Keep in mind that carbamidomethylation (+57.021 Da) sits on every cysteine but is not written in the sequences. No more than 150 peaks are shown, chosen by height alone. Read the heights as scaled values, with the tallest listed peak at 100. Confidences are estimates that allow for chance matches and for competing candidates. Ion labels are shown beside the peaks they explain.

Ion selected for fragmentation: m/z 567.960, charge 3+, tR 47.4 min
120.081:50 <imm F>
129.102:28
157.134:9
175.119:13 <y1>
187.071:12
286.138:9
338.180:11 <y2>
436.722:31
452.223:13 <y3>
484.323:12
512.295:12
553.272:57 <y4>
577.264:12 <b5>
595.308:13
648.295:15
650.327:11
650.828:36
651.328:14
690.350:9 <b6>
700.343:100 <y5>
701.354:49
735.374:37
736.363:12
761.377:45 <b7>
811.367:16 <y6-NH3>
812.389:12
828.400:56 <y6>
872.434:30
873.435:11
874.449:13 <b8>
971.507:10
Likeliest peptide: GKDFEIALQFTNYR, firm, 99%
Modifications: none
Chemical formula: C78H116N20O23
Intensity explained: 52%
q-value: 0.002
Protein match: Nucleotide-binding protein RAM_02965 (RAM_02965, A0A9R0NR51)
Order not fixed by the main ion series: G1-E5

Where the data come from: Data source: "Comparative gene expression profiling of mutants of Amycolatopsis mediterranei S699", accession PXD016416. Species of origin: Amycolatopsis mediterranei S699. Conditions of this sample: material: cells. Digest: trypsin. Spectra were acquired on Q Exactive.